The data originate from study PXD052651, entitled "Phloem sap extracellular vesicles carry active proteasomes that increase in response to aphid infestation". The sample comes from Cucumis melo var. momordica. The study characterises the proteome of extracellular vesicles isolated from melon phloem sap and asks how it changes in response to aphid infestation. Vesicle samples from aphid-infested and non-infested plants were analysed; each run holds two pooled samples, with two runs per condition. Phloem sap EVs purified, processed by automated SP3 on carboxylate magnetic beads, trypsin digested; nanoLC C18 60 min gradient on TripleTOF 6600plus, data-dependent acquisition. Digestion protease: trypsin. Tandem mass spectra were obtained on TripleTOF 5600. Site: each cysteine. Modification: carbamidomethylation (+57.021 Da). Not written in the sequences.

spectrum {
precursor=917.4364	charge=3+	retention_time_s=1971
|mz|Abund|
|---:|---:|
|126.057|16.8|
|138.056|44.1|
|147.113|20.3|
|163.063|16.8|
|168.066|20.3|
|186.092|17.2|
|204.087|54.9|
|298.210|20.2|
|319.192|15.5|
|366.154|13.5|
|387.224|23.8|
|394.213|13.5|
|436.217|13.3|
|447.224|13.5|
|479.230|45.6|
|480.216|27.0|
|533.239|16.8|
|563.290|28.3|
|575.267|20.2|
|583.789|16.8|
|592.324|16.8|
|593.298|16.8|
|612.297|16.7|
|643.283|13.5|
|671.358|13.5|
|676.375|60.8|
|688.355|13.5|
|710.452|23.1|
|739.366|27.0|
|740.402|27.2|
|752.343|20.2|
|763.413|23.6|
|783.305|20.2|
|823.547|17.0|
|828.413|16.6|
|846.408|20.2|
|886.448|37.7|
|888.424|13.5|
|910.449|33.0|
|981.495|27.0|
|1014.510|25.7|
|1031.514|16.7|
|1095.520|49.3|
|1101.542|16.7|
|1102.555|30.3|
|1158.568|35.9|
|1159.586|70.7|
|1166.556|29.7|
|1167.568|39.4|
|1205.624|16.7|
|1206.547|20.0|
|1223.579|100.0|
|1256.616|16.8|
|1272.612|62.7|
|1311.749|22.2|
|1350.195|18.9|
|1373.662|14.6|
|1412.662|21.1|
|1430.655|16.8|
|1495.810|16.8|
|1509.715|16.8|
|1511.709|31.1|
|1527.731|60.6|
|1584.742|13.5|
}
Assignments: 1223.579: b13+ | 1159.586: b13-CH4SO+ | 1272.612: y11+ | 676.375: b7+ | 1527.731: y14+ | 1095.520: b11+ | 479.230: y4+ | 1167.568: b12+ 13C | 886.448: y7+ | 1158.568: y10+ | 910.449: b9+ | 1166.556: b12+ | 563.290: b6+ | 739.366: y6+ | 981.495: b10+ | 1014.510: y8+ | 763.413: b8+ | 1412.662: y13-H2O+ | 147.113: y1+ | 575.267: b12-NH3++ | 1206.547: b13-NH3+ | 583.789: b12++ | 592.324: y5+ | 1256.616: y25++ | 1430.655: y13+ | 1509.715: y14-H2O+ | 612.297: b13++ | 1101.542: y9+ | 319.192: y3+ | 1373.662: y12+ | 1584.742: y15+
Candidate: HTGPGILSM[Oxidation]ANAGPGTNGSQFFICTAK
Confidence in the match: 99%
Formula: C118H184N34O38S2
Calculated mass: 2749.2952 Da
Precursor mass error: -2.9 ppm
Bond coverage: 21 of 26
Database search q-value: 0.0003
From protein: Peptidyl-prolyl cis-trans isomerase (E5676_scaffold106G00830, A0A5A7U8B9)
Protein's organism: Cucumis melo
Observed mass: 2749.287 Da